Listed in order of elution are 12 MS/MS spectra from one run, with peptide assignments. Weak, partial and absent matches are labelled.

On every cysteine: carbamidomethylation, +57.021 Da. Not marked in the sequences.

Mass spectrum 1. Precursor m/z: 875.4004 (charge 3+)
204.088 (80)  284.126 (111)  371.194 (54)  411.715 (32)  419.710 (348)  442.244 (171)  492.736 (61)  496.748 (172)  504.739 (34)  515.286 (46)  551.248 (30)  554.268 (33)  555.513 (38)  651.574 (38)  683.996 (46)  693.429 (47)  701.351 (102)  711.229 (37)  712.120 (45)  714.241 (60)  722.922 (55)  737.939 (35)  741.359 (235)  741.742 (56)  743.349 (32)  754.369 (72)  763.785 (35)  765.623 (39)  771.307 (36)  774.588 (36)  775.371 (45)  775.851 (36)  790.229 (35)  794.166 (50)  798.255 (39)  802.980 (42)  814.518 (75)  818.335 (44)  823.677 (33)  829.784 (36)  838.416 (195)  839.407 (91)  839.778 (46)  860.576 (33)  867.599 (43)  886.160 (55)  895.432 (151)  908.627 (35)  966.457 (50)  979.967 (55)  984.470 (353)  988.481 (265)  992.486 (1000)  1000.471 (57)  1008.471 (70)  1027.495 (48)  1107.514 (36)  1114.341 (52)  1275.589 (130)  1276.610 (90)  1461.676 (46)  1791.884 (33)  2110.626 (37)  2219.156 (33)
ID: no confident match

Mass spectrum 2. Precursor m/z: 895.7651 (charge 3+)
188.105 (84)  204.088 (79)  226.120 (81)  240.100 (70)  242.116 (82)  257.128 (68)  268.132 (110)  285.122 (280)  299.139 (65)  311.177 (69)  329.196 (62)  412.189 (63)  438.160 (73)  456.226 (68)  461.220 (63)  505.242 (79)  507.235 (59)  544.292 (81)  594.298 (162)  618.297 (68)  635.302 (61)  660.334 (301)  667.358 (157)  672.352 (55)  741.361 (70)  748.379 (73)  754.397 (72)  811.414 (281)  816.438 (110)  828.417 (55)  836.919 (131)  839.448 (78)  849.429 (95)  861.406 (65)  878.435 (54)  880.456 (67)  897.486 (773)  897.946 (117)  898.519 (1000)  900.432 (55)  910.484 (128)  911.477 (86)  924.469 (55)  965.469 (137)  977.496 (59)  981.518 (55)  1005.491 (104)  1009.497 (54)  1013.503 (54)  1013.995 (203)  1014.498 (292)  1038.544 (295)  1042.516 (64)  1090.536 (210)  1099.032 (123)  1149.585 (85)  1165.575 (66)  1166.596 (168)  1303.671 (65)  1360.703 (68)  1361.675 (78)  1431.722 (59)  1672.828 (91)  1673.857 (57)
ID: none found

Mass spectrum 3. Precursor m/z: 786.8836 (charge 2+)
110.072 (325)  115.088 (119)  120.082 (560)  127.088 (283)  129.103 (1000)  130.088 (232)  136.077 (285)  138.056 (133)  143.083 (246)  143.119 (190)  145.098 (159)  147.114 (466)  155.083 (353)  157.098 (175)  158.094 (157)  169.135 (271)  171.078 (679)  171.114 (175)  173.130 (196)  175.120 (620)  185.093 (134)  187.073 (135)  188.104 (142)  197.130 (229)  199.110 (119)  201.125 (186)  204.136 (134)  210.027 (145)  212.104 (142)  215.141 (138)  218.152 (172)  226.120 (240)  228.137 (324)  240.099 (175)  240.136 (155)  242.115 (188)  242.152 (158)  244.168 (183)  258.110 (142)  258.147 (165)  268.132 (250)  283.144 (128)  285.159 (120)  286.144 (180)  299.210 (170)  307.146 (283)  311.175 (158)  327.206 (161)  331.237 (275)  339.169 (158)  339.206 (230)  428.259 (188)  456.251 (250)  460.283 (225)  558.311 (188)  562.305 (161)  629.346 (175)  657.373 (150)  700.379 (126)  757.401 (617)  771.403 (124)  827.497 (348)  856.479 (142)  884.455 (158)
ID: none found

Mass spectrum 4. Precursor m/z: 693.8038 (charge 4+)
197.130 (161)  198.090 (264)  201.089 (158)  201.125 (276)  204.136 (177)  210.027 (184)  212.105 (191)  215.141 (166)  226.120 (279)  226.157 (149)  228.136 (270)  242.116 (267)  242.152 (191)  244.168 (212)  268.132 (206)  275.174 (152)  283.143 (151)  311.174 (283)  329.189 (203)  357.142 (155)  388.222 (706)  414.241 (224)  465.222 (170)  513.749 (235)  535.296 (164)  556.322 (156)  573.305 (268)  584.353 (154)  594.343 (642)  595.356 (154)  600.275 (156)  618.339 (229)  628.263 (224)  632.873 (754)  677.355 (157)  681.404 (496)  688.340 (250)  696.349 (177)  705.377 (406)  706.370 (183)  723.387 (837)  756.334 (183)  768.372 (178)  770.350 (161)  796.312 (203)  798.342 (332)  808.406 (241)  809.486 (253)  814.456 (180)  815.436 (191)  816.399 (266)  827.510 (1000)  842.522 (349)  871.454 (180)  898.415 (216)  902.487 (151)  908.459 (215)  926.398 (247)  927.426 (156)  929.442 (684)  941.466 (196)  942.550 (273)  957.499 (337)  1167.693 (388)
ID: unidentified

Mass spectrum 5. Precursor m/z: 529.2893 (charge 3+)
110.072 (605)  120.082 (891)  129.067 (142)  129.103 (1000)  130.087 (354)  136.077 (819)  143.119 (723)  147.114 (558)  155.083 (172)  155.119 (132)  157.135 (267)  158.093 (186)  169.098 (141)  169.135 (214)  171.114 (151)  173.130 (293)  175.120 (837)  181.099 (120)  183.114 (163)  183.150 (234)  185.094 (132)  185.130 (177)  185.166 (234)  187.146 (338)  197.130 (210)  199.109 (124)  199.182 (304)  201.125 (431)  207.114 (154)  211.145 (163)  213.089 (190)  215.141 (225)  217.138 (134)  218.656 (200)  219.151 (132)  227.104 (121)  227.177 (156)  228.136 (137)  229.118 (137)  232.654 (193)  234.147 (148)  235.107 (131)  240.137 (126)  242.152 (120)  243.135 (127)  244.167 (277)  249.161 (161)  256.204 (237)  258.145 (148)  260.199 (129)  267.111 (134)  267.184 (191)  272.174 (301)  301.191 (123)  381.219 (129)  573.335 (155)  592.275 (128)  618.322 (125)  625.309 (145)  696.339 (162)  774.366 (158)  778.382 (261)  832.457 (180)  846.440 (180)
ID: no peptide assigned

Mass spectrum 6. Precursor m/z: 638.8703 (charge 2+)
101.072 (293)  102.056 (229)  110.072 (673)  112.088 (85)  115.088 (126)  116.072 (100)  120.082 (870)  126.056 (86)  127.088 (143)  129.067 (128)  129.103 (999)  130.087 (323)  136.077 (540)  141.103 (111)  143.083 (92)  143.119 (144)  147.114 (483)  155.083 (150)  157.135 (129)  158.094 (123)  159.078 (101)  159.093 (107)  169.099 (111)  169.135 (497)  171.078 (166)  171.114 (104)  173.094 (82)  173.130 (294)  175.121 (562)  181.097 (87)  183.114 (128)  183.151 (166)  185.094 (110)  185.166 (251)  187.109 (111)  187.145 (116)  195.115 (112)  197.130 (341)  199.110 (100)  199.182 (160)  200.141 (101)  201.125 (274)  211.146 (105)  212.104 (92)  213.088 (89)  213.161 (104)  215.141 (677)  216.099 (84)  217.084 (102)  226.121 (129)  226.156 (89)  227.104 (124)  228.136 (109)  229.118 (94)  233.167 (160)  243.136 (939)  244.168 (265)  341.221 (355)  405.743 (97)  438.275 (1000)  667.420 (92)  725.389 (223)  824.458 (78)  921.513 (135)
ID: LEIPVTGEPPPK (confidence 95%)
Share of listed intensity explained: 39%
Protein match: Myosin-binding protein C, slow-type (Mybpc1, Q63518)
Species: Rattus norvegicus
Fragment ions: 147.11 -> y1; 244.17 -> y2; 341.22 -> y3; 438.28 -> y4; 725.39 -> y7; 824.46 -> y8; 921.51 -> y9; 243.14 -> b2; 129.10 -> y1-H2O; 130.09 -> y1-NH3; 226.16 -> y2-H2O; 215.14 -> a2; 102.06 -> immonium E

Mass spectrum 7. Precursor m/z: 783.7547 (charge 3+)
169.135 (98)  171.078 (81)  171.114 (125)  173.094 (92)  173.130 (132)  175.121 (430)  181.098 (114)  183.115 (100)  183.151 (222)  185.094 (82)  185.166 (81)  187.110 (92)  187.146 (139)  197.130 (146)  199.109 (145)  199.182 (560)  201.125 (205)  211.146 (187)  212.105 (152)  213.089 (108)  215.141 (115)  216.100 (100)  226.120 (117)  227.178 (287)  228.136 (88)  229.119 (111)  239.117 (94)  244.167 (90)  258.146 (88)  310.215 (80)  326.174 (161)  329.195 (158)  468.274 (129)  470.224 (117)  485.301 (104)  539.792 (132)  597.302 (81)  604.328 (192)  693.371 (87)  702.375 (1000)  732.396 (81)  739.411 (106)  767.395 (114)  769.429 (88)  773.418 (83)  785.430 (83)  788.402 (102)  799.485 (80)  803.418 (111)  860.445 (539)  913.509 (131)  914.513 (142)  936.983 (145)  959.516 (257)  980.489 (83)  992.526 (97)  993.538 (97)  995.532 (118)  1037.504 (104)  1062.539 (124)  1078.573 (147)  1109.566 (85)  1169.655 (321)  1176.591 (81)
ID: unassigned

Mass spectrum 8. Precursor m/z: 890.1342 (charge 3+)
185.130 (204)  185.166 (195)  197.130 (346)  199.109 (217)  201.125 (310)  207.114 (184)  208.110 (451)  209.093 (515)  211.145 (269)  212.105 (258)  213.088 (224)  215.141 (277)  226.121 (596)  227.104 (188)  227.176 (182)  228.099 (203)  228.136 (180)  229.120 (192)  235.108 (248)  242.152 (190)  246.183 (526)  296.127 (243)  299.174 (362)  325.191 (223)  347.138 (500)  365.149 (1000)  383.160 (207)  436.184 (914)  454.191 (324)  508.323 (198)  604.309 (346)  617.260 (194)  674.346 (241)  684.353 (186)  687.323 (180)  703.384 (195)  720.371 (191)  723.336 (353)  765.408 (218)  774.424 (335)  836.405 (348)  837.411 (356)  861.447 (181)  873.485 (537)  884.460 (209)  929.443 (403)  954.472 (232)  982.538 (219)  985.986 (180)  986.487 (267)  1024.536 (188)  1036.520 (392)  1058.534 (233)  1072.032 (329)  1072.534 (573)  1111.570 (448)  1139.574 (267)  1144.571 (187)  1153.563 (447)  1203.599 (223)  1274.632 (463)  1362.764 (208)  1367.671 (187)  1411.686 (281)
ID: no reliable match

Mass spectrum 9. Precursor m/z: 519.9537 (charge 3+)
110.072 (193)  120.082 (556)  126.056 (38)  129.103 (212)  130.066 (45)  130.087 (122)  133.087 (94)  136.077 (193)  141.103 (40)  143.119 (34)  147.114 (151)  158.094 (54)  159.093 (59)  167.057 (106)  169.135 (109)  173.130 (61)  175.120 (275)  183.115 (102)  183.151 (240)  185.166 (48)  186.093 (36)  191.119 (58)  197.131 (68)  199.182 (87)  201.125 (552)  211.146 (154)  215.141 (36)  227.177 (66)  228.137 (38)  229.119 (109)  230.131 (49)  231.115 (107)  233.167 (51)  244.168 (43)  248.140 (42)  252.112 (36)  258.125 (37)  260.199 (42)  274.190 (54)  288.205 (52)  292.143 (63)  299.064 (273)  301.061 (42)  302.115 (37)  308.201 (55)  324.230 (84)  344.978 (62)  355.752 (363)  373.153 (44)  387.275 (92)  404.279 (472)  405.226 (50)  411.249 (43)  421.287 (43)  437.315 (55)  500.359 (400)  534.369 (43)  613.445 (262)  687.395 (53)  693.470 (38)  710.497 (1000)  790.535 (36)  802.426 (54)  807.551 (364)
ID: no confident match

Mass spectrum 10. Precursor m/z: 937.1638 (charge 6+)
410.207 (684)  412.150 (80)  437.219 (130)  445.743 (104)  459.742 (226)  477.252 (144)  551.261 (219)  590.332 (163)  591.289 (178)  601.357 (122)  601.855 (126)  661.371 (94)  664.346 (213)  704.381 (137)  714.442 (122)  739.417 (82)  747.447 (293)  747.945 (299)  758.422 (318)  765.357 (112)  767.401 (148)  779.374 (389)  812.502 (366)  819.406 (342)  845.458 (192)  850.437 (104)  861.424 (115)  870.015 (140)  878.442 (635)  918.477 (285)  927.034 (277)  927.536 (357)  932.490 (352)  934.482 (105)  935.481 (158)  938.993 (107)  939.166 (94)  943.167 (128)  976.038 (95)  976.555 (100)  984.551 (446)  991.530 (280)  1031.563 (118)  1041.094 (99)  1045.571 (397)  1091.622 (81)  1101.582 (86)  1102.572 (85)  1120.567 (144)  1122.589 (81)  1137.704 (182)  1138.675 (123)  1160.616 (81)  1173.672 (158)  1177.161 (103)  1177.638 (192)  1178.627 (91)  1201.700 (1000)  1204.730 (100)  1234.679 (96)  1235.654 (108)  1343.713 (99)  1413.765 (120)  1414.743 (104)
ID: not identified

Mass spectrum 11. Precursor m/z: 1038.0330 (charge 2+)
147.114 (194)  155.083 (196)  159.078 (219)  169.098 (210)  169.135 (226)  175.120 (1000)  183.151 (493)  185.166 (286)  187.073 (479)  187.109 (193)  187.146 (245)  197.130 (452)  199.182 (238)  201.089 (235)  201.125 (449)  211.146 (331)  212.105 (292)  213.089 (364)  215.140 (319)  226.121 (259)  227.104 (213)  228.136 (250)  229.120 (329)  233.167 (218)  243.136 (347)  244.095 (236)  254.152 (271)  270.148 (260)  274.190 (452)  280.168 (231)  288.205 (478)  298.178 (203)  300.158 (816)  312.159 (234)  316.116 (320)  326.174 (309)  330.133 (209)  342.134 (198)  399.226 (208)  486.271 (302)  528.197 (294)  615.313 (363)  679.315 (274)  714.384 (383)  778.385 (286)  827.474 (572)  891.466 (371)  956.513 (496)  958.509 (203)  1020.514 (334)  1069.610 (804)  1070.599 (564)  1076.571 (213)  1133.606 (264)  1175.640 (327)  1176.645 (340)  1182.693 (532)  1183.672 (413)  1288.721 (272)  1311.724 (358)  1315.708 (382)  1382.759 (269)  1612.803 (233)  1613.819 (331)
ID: unassigned

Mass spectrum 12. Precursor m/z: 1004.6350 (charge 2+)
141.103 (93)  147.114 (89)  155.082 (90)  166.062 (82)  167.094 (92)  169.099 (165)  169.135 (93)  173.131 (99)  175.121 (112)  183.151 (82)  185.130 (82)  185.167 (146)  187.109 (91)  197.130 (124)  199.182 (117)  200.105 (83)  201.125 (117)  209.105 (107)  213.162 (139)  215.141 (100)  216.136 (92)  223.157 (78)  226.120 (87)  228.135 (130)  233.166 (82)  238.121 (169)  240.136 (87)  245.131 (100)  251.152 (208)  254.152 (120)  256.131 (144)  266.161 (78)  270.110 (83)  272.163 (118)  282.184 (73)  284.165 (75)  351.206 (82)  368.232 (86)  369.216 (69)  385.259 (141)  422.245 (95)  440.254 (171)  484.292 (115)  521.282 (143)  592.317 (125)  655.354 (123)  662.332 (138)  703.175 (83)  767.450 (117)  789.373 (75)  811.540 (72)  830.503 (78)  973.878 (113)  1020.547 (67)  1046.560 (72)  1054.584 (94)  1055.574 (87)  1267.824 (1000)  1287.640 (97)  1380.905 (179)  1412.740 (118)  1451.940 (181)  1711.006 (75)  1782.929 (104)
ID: unknown

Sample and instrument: The study covers Rattus norvegicus and Cavia porcellus. Experimental condition: run type: fraction series; material: cochlea (whole tissue); health: healthy; extract: SDS-PAGE in-gel trypsin digest; fraction: gel slice 2. Cleavage enzyme: trypsin. Instrument used: Q Exactive. Fragmentation used: HCD.